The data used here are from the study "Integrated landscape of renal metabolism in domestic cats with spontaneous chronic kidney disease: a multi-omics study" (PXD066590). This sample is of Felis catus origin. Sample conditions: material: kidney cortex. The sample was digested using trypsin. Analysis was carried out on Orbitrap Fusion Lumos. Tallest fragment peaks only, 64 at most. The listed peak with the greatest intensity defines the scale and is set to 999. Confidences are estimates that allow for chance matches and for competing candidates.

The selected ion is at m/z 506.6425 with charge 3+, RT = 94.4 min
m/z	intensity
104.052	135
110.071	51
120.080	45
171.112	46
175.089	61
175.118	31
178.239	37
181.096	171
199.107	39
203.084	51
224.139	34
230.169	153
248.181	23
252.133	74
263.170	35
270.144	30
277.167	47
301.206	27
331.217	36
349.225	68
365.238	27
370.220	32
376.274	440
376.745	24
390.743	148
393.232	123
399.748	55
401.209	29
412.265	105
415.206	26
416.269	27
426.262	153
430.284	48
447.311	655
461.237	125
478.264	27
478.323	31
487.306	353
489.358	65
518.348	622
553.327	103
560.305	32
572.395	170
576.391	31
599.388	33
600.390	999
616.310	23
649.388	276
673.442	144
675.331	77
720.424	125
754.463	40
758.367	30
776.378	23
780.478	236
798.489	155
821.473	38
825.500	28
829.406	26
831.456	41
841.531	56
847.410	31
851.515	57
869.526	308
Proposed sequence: [+229.1629]-TVGLPTAMAAK[+229.1629] 0.99
Elemental formula: C62[13C]8H122N14[15N]2O18S | Bonds covered: 10 of 10 | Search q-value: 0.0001 | Taxon: Felis catus | Neutral mass: 1516.906 Da | Order taken from the database: none
Fragment matches: 376.274 is y1, 447.311 is y2, 518.348 is y3, 649.388 is y4, 720.424 is y5, 821.473 is y6, 331.217 is b1, 430.284 is b2, 487.306 is b3, 600.390 is b4, 798.489 is b6, 869.526 is b7, 780.478 is b6-H2O, 851.515 is b7-H2O, 572.395 is a4, 841.531 is a7, 171.112 is internal-GL, 175.089 is internal-AM-CO, 181.096 is internal-PT-H2O, 199.107 is internal-PT, 203.084 is internal-AM, 252.133 is internal-PTA-H2O, 270.144 is internal-PTA, 104.052 is immonium M, 230.169 is tag ion